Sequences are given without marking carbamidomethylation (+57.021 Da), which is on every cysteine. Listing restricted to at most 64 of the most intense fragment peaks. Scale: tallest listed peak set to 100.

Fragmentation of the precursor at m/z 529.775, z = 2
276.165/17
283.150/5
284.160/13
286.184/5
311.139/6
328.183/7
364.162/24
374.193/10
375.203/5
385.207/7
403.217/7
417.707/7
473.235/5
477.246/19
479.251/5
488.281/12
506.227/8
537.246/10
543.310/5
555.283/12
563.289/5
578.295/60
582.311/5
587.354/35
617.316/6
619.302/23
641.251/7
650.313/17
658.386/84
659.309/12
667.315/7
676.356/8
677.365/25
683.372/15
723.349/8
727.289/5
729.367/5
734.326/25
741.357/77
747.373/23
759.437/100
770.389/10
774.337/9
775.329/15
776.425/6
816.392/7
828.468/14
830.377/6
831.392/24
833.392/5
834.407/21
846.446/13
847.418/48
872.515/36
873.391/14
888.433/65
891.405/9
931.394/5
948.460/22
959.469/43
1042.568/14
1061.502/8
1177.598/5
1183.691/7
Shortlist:
#1 VAFYTLGCK: 99%
Mods: only the fixed ones; Calculated monoisotopic mass: 1057.5267 Da; Cleavages seen: 6 of 8; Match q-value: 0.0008; Neutral mass: 1057.535 Da
What each peak is: y3 = 364.162, y4 = 477.246, y5 = 578.295, y6 = 741.357, y7 = 888.433, y8 = 959.469, y6-H2O = 723.349, b6-H2O = 677.365

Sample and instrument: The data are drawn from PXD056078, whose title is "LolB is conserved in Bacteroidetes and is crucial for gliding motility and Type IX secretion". The sample was sourced from Flavobacterium johnsoniae. Enzyme used for proteolysis: trypsin. Recorded on timsTOF Pro.